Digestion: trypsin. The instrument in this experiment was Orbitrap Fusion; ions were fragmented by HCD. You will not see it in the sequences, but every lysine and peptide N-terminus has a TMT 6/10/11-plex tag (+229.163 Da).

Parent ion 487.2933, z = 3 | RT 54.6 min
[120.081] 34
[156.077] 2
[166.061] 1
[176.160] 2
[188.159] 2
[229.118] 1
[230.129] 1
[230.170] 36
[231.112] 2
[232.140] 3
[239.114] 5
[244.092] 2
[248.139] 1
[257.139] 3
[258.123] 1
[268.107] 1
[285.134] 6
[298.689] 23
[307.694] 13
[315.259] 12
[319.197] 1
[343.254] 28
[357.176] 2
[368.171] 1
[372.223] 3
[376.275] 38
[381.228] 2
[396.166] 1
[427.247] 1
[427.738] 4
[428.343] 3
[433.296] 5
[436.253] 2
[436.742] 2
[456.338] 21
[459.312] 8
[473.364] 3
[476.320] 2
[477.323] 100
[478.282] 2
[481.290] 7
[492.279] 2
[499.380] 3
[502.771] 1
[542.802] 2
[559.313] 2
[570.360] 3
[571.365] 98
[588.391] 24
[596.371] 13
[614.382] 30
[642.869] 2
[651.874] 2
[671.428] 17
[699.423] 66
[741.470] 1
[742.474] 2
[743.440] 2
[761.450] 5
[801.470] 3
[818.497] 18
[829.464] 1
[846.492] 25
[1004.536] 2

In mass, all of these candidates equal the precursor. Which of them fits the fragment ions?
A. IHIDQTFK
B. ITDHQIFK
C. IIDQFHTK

C fits best.

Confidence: 0.99
Matched peaks: {"imm F": 120.081, "internal-ID": 229.118, "tag ion": 230.170, "internal-HT": 239.114, "internal-DQ": 244.092, "internal-FH-CO": 257.139, "internal-FH": 285.134, "y3-H2O++": 298.689, "y3++": 307.694, "a1+": 315.259, "b1+": 343.254, "internal-IDQ": 357.176, "y4-H2O++": 372.223, "y1+": 376.275, "y4++": 381.228, "a2+": 428.343, "y5-H2O++": 436.253, "y5-NH3++": 436.742, "b2+": 456.338, "y2-H2O+": 459.312, "y2+": 477.323, "precursor-H2O+++": 481.290, "b6++": 492.279, "y6++": 502.771, "b7++": 542.802, "y7++": 559.313, "b3+": 571.365, "y3-H2O+": 596.371, "y3+": 614.382, "a4+": 671.428, "b4+": 699.423, "y4-H2O+": 743.440, "y4+": 761.450, "a5+": 818.497, "b5-NH3+": 829.464, "b5+": 846.492, "y6+": 1004.536}